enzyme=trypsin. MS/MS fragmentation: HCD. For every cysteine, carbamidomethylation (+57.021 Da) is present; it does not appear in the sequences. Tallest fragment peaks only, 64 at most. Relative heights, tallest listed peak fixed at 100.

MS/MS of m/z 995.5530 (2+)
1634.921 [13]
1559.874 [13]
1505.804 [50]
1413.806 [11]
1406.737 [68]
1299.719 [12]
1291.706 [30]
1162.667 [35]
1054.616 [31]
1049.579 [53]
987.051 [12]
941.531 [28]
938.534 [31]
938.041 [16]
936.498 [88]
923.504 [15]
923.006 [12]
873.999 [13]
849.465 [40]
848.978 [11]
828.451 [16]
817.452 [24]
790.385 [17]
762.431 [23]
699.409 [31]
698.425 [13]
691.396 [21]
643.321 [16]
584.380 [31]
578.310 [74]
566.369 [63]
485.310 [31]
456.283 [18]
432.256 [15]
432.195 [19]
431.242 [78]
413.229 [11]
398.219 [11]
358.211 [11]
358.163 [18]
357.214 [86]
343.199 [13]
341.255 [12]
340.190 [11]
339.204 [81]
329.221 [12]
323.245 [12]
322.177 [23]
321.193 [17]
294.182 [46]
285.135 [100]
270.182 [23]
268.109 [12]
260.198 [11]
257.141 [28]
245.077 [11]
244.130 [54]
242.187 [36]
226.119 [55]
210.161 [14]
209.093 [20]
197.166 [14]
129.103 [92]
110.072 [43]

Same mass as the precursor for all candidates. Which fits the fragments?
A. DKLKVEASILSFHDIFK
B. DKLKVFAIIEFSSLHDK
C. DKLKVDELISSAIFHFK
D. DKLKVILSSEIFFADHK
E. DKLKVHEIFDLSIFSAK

DKLKVDELISSAIFHFK, candidate C. Matched b and y ion counts: 11 for A, 9 for B, 26 for C, 9 for D and 9 for E.

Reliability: almost certain
Peak annotations:
* 110.072 = H immonium
* 129.103 = y1-H2O
* 226.119 = b2-H2O
* 242.187 = internal KL
* 244.130 = b2
* 245.077 = internal DE
* 257.141 = internal FH-CO
* 285.135 = internal FH
* 294.182 = y2
* 329.221 = a3
* 339.204 = b3-H2O
* 340.190 = b3-NH3
* 341.255 = internal LKV
* 343.199 = internal KVD
* 357.214 = b3
* 358.163 = internal DEL
* 398.219 = internal IFH
* 413.229 = y3-H2O
* 431.242 = y3
* 456.283 = internal LKVD
* 485.310 = b4
* 566.369 = b5-H2O
* 578.310 = y4
* 584.380 = b5
* 691.396 = y5
* 699.409 = b6
* 762.431 = y6
* 817.452 = y14^2
* 828.451 = b7
* 848.978 = b15^2
* 849.465 = y7
* 873.999 = y15^2
* 936.498 = y8
* 938.041 = y16^2
* 938.534 = y16^2 13C
* 941.531 = b8
* 987.051 = p-NH3^2
* 1049.579 = y9
* 1054.616 = b9
* 1162.667 = y10
* 1291.706 = y11
* 1299.719 = b12
* 1406.737 = y12
* 1505.804 = y13
* 1559.874 = b14